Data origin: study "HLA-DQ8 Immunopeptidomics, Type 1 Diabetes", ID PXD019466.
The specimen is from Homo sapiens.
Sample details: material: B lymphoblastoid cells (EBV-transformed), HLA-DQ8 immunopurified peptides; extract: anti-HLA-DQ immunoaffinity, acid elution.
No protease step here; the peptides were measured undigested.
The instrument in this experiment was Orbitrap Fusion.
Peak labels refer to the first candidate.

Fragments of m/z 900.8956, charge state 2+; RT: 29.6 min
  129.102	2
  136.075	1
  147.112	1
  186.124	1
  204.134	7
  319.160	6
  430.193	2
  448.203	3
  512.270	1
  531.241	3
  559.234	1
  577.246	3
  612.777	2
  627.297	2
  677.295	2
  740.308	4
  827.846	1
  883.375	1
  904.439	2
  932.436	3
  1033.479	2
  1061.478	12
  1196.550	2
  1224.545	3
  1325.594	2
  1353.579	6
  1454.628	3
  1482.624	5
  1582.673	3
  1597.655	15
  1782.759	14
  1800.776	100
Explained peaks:
* 1800.776 = precursor
* 1597.655 = b13
* 1061.478 = b9
* 204.134 = y2
* 1353.579 = b11
* 319.160 = y3
* 1482.624 = b12
* 740.308 = y6
* 1224.545 = b10
* 1582.673 = y13
* 448.203 = y4
* 932.436 = b8
* 1454.628 = a12
* 577.246 = y5
* 531.241 = b9^2+
* 129.102 = y1-H2O
* 1325.594 = a11
* 612.777 = b10^2+
* 627.297 = b5
* 430.193 = y4-H2O
* 1033.479 = a9
* 904.439 = a8
* 677.295 = b11^2+
* 1196.550 = a10
* 186.124 = y2-H2O
* 827.846 = b14^2+
* 559.234 = y5-H2O
* 136.075 = immonium Y
* 147.112 = y1
* 512.270 = b4
Shortlist:
#1 FAHRDFSAEYEEDGK (very high, 99%)
PTMs: none
Molecular formula: C79H109N21O28
Mass error: +0.9 ppm
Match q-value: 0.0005
Protein match: Apolipoprotein B-100 (APOB, P04114)
Protein positions: 3949-3963
Taxon: Homo sapiens
Neutral mass: 1799.777 Da
Order taken from the database: F1-A2, H3-R4, F6-A8